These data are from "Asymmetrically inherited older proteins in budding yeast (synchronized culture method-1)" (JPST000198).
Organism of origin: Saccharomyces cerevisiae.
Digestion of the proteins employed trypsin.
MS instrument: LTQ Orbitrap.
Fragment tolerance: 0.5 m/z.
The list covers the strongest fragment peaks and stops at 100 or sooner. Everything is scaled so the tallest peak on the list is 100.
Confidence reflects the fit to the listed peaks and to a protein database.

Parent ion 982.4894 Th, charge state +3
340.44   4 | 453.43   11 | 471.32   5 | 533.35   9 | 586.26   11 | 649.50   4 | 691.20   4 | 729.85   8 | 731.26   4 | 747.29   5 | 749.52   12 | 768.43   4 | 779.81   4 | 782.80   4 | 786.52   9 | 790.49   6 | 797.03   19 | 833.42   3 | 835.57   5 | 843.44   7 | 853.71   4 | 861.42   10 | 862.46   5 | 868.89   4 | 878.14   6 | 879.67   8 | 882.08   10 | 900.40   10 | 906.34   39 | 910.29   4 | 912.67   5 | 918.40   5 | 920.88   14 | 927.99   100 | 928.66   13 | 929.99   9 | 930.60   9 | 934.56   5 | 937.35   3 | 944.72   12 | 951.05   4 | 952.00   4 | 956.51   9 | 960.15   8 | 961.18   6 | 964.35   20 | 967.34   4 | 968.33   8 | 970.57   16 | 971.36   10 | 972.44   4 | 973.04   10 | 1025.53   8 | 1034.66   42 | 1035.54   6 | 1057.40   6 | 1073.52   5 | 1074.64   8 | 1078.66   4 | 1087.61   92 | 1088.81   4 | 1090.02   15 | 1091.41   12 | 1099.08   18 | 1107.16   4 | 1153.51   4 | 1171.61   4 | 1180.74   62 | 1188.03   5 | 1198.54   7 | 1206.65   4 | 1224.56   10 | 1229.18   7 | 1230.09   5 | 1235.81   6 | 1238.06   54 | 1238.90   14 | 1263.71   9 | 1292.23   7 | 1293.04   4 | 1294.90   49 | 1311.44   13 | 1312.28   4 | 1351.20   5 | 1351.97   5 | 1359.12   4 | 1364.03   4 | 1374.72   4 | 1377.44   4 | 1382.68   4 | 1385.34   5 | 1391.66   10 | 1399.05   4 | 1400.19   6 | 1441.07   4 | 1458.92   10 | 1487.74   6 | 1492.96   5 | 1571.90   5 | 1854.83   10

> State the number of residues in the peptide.
Residue count: 27.

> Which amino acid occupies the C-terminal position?
K, that is, lysine.

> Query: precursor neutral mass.
Multiplying (m/z − 1.00728) by 3 gives a neutral mass of 2944.446 Da.

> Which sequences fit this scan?
NDKLDYENVPSVIFSHPEAGSIGISEK
Confidence in the match: very high, 99%

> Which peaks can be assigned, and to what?
y18 2+ (927.99), y11 (1087.61), y22 2+ (1180.74), y23 2+ (1238.06), y24 2+ (1294.90), y20 2+ (1034.66), y25 3+ (906.34), a8 (964.35), y21 2+ (1099.08), y21-H2O 2+ (1090.02), b16-H2O 2+ (920.88), y13 (1311.44), b9 (1091.41), y26 3+ (944.72), b6 (749.52), b5 (586.26), y18 (1854.83), b26-NH3 2+ or b26-H2O 2+ (1391.66), y9 or b15 2+ (861.42), y12 (1224.56), y14 (1458.92), b16 2+ (929.99), y5 (533.35), y15 2+ (786.52), y14 2+ (729.85), y20-H2O 2+ (1025.53), y17 2+ (879.67), y9-H2O (843.44), b24 2+ (1292.23), y8 (790.49), b23 2+ (1235.81), b26 2+ (1400.19), b13 (1487.74), b9-H2O (1073.52), b4 (471.32), y15 (1571.90), b12 (1374.72), b6-H2O (731.26), y12-H2O (1206.65), b20 2+ (1107.16), b19 2+ (1078.66), y13 isotope (1312.28)